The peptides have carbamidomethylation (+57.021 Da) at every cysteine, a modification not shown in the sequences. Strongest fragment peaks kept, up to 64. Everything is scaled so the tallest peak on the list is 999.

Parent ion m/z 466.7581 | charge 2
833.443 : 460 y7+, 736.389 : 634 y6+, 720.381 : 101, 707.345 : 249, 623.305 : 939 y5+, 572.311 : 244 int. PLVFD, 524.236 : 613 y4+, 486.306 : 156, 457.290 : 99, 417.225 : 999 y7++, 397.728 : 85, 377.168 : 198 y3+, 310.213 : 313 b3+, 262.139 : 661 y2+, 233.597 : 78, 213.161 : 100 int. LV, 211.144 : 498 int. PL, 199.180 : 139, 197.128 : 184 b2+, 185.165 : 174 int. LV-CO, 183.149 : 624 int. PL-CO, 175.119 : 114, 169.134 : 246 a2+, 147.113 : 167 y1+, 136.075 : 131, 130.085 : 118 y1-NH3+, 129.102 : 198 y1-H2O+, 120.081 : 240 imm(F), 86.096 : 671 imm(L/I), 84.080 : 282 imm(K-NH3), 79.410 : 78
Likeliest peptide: VPLVFDDK (0.99)
PTMs: none
Chemical formula: C44H69N9O13
Matched intensity: 87%
Backbone bonds with an ion: 7 of 7
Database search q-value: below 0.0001
Protein's organism: Pisum sativum

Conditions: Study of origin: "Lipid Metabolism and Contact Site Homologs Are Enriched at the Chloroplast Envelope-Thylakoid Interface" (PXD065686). organism=Lathyrus oleraceus. Cleavage enzyme: trypsin. Spectrometer: Orbitrap Eclipse.